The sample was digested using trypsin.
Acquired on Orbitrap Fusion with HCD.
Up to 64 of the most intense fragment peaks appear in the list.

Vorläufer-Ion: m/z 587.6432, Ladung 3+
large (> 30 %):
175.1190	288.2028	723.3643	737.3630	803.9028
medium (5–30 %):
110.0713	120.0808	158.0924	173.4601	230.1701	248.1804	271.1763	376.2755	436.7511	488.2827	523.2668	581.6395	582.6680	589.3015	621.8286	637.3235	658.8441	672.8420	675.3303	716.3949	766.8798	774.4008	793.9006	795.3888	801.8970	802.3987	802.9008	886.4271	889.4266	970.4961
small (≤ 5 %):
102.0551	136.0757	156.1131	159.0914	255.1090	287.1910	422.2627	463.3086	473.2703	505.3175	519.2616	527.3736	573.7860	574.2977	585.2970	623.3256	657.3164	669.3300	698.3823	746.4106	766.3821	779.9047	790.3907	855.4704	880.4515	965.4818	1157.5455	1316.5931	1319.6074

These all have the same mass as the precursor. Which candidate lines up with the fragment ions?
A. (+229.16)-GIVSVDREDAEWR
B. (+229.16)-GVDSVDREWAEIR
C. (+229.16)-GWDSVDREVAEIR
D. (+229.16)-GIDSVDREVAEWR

(+229.16)-GWDSVDREVAEIR (C). In terms of matched b and y ions, the counts are 3 for A, 9 for B, 15 for C and 3 for D.

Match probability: 0.99
Peak annotations: 175.1190 is y1 +R, 288.2028 is y2 +I, 488.2827 is y4 +AE, 716.3949 is y6 +EV, 436.7511 is y7^2+ +R, 287.1910 is b1 +(+229.16)-G, 473.2703 is b2 +W, 675.3303 is b4 +DS, 774.4008 is b5 +V, 889.4266 is b6 +D, 523.2668 is b7^2+ +R, 637.3235 is b9^2+ +EV, 672.8420 is b10^2+ +A, 737.3630 is b11^2+ +E, 793.9006 is b12^2+ +I, 158.0924 is y1-NH3, 271.1763 is y2-NH3, 698.3823 is y6-H2O, 855.4704 is y7-NH3, 970.4961 is y8-NH3, 657.3164 is b4-H2O, 1157.5455 is b8-NH3, 581.6395 is prec-H2O^3+, 102.0551 is imm(E), 159.0914 is imm(W), 230.1701 is tag ion